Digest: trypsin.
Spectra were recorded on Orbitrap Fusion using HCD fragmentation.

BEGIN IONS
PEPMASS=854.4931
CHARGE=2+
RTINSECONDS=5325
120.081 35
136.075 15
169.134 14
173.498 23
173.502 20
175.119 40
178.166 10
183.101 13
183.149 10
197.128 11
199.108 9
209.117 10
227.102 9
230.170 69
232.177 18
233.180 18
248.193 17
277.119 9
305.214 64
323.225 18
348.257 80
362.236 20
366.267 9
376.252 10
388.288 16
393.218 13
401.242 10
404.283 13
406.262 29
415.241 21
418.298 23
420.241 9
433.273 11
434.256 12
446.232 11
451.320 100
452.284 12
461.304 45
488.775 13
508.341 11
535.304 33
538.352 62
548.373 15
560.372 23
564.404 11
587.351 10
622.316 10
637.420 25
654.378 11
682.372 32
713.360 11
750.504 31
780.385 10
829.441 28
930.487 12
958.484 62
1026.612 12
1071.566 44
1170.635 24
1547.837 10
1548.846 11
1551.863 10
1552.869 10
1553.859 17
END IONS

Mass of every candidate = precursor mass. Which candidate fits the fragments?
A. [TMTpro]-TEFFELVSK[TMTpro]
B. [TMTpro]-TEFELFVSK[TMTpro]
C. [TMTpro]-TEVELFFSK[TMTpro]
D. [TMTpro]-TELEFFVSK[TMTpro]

The answer is A.

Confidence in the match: secure, 99%
Identified fragments: 120.081 is imm(F), 305.214 is cleaved tag, 406.262 is b1, 451.320 is y1, 535.304 is b2, 538.352 is y2, 587.351 is y7²⁺, 637.420 is y3, 654.378 is a3, 682.372 is b3, 750.504 is y4, 829.441 is b4, 930.487 is a5, 958.484 is b5, 1026.612 is y6, 1071.566 is b6, 1170.635 is b7